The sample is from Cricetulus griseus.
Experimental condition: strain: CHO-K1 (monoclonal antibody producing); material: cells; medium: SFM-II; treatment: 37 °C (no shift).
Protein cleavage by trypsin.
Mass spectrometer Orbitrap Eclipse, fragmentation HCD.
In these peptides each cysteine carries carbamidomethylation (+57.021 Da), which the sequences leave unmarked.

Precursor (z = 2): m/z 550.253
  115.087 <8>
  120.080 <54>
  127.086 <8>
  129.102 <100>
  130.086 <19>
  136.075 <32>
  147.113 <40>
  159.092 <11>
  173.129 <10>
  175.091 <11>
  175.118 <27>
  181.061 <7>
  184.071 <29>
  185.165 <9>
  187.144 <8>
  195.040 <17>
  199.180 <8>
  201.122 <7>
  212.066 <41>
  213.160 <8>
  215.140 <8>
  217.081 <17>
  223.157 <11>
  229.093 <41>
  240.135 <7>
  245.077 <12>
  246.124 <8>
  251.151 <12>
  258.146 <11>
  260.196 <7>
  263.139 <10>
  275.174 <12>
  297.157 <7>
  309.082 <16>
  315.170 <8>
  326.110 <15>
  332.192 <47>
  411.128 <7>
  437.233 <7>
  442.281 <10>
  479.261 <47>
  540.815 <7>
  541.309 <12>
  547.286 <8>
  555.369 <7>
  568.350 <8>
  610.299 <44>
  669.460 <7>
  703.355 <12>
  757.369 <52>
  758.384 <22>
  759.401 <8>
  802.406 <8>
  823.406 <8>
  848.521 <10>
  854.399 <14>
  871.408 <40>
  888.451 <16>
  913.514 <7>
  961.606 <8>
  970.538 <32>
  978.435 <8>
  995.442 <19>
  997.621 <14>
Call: NNNFMFGQK - very strong, 99%
Formula: C48H70N14O14S
Monoisotopic mass: 1098.4917 Da
Explained intensity: 51%
Bonds covered: 7 of 8
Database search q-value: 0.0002
Neutral mass: 1098.491 Da
Peptide ends: one end was not made by the enzyme
Peak identities:
120.080  immonium F
129.102  y_1-H2O
130.086  y_1-NH3
147.113  y_1
212.066  b_2-NH3
229.093  b_2
240.135  y_4(2+)
258.146  y_2-NH3
275.174  y_2
315.170  y_3-NH3
326.110  b_3-NH3
332.192  y_3
479.261  y_4
610.299  y_5
757.369  y_6
871.408  y_7